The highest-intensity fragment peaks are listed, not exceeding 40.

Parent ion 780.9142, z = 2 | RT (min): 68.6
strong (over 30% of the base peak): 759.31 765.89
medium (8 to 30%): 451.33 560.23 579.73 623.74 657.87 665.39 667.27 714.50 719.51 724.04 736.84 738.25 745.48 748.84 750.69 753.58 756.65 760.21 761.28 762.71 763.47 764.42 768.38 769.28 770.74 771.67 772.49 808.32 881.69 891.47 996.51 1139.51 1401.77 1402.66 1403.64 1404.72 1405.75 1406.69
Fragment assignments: {"451.33": "y1 +K[+304.2071]", "753.58": "y4 +SQS", "996.51": "y6 +NE", "808.32": "b4"}
Peptide call: [+304.2071]-MENESQSK[+304.2071] - 90%
Modified residues: a TMTpro tag on the N-terminus and a TMTpro tag on K8
Elemental formula: C52[13C]14H111N13[15N]4O23S
Precursor error: +1.8 ppm
Cleavages seen: 3 of 7
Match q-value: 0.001
Species: Homo sapiens
Precursor neutral mass: 1559.814 Da

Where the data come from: Species: Homo sapiens. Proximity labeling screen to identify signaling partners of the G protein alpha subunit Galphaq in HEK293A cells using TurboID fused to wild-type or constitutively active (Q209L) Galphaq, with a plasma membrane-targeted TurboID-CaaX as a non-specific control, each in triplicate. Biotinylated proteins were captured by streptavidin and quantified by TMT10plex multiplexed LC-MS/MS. Recorded for this sample: strain: HEK293A; material: cells; extract: streptavidin pulldown of biotinylated proteins; multiplexed conditions: Galphaq(Q209L)-TurboID, Galphaq(wild type)-TurboID, TurboID-CaaX control. Digestion of the proteins employed trypsin. Acquisition: CID on Orbitrap Fusion. Fragment tolerance: 0.5 m/z.